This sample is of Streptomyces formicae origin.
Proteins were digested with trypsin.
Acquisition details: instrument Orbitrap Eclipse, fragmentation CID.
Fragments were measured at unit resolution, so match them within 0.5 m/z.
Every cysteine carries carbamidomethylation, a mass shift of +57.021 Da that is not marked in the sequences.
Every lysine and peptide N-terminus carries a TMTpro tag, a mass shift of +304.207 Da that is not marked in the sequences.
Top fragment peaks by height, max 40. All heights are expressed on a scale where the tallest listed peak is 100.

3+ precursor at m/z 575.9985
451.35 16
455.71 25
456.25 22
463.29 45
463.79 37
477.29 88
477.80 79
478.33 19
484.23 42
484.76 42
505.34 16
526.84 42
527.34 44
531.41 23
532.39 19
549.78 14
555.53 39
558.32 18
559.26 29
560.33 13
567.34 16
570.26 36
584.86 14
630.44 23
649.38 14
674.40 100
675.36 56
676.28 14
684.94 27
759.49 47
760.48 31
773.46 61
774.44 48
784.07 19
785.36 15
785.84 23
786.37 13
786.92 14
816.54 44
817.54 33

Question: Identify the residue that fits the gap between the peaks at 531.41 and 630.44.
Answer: The match is valine (V): gap 99.03, residue mass 99.07.

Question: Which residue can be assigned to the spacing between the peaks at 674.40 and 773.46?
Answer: The separation is 99.06, consistent with valine (V) at residue mass 99.07.

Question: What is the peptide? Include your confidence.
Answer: LLVEGHVDEAIAR, firm

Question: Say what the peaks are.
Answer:
y6	674.40
b6++	477.29
y7	773.46
y6 isotope	675.36
b4	759.49
b5	816.54
b7++	526.84
y9++	484.23
p-H2O+++	570.26
y5	559.26
y8++	455.71
b2	531.41
b3	630.44
y5 isotope	560.33

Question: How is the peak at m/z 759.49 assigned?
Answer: m/z 759.49 is due to b4, that is, the first 4 residues (LLVE), charge 1+.

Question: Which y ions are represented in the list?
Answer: y5, y6, y7, y8 and y9.